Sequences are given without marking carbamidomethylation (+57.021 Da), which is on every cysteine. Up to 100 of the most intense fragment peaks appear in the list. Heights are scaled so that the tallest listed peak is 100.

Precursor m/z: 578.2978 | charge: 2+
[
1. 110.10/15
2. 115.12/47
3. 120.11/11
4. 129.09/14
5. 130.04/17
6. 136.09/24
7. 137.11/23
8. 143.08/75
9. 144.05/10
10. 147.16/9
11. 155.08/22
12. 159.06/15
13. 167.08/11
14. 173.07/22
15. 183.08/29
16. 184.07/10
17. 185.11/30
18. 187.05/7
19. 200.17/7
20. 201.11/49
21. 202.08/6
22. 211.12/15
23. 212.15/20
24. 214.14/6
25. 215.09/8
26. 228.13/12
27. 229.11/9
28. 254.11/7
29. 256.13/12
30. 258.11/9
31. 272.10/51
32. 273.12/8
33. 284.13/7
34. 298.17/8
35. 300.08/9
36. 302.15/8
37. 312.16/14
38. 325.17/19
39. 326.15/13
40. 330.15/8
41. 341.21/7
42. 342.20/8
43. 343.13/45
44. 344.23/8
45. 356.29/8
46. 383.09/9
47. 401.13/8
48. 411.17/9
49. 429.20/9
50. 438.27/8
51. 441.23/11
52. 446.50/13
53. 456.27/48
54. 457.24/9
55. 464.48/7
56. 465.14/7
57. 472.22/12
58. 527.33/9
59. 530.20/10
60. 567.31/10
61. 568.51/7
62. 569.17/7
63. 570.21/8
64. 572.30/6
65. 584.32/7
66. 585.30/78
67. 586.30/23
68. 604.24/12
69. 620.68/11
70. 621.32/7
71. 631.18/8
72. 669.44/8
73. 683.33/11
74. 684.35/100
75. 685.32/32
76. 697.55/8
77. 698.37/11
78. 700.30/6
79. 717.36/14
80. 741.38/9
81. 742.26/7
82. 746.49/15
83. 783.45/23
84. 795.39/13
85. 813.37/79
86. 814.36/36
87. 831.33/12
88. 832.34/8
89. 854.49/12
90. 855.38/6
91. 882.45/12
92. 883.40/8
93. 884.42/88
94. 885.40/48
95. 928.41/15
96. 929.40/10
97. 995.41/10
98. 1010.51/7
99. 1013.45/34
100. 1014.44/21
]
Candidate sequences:
#1 AAEAEVELSAR(+10.01) - almost certain
Mods: a heavy SILAC label on R11 | Chemical formula: C41[13C]6H80N10[15N]4O19 | Explained intensity: 55% | Backbone bonds with an ion: 8 of 10 | Protein: Aldehyde dehydrogenase family 16 member A1 (ALDH16A1, Q8IZ83) | Residues: 619-629 | Measured neutral mass: 1154.581 Da | Order taken from the database: L8-S9
Ion assignments:
- 115.12: a2
- 143.08: b2
- 167.08: y1-H2O
- 185.11: y1
- 254.11: b3-H2O
- 256.13: y2
- 272.10: b3
- 284.13: y5-H2O^2+
- 325.17: b4-H2O or y3-H2O
- 343.13: y3 or b4
- 438.27: y4-H2O
- 456.27: y4
- 457.24: y4 isotope
- 472.22: b5
- 567.31: y5-H2O
- 569.17: precursor-H2O^2+
- 585.30: y5
- 586.30: y5 isotope
- 684.35: y6
- 685.32: y6 isotope
- 700.30: b7
- 795.39: b8-H2O or y7-H2O
- 813.37: y7
- 814.36: y7 isotope
- 882.45: b9-H2O
- 883.40: b9-H2O isotope
- 884.42: y8
- 885.40: y8 isotope
- 1013.45: y9
- 1014.44: y9 isotope

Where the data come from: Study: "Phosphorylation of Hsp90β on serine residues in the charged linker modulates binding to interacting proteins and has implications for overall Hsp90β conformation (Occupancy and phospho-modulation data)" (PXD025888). The sample comes from Homo sapiens. The data come from Orbitrap Fusion. Expect fragment mass errors of up to 0.5 m/z.